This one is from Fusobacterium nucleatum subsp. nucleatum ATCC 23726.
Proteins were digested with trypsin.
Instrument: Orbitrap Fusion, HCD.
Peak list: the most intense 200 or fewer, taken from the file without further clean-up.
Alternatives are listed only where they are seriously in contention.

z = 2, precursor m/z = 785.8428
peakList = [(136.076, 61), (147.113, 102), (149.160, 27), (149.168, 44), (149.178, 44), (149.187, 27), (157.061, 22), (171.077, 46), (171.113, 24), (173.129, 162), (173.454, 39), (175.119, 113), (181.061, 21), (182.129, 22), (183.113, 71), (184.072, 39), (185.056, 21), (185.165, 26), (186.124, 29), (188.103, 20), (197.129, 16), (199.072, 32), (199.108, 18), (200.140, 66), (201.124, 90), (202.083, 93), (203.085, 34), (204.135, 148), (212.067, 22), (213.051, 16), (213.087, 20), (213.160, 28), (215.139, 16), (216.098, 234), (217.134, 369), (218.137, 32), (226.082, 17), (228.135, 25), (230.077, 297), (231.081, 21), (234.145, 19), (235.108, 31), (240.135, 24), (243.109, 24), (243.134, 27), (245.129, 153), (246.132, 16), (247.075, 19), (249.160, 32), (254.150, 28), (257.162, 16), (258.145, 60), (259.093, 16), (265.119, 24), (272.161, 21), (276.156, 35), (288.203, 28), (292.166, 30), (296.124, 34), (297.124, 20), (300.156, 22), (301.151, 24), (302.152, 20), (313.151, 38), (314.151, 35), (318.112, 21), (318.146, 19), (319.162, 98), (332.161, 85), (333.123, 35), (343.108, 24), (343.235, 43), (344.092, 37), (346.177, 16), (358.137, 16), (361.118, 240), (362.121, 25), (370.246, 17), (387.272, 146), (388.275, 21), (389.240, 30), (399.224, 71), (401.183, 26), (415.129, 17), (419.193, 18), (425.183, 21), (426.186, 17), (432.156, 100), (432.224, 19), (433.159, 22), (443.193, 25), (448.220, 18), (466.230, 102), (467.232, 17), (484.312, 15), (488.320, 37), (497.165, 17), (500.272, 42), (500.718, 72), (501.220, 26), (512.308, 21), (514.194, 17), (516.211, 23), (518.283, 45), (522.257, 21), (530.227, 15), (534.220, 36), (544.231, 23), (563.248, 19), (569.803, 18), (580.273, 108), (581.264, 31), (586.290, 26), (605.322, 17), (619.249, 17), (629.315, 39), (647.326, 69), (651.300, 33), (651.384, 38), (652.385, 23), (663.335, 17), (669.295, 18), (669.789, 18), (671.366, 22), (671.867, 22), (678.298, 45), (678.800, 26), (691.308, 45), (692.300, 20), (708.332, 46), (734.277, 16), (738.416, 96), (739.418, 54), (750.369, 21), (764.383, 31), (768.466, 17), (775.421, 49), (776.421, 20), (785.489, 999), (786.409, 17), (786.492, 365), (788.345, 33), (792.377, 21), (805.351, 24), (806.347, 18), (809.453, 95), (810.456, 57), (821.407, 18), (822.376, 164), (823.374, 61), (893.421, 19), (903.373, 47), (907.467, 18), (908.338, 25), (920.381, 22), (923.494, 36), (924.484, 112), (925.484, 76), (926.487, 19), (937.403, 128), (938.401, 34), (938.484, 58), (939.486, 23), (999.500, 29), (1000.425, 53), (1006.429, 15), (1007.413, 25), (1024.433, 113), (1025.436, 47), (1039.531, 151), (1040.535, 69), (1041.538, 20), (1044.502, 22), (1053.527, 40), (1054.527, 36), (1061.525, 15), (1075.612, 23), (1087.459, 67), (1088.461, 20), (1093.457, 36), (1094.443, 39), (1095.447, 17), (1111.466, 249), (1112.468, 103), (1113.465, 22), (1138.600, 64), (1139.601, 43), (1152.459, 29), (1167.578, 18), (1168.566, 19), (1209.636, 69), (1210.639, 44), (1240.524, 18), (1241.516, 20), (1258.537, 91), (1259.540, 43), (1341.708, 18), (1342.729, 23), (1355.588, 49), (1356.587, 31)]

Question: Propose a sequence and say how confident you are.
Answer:
  TNPFSSN[Deamidated]NQNFDGK (probable, 95%)

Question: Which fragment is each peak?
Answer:
ion	m/z
y1+	147.113
y2-H2O+	186.124
a2+	188.103
b2-NH3+	199.072
y2+	204.135
b2+	216.098
b3-NH3+	296.124
y3-H2O+	301.151
b3+	313.151
int(PFS-H2O)	314.151
y3+	319.162
int(PFS)	332.161
int(N[Deamidated]NQ)	358.137
int(PFSS)	419.193
b4-NH3+	443.193
y4-H2O+	448.220
y4+	466.230
y4+ isotope	467.232
b5-NH3+	530.227
int(PFSSN[Deamidated])	534.220
y5-NH3+	563.248
y5+	580.273
y12-H2O++	669.295
y12++	678.298
y12++ isotope	678.800
y6-NH3+	691.308
y6+	708.332
y7-NH3+	805.351
y7+	822.376
y7+ isotope	823.374
y8-NH3+	920.381
y8+	937.403
y8+ isotope	938.401
y9-H2O+	1006.429
y9-NH3+	1007.413
y9+	1024.433
y9+ isotope	1025.436
y10-H2O+	1093.457
y10-NH3+	1094.443
y10-NH3+ isotope	1095.447
y10+	1111.466
y10+ isotope	1112.468
y10+ 2nd isotope	1113.465
y11-H2O+	1240.524
y11-NH3+	1241.516
y11+	1258.537
y11+ isotope	1259.540
y12+	1355.588
y12+ isotope	1356.587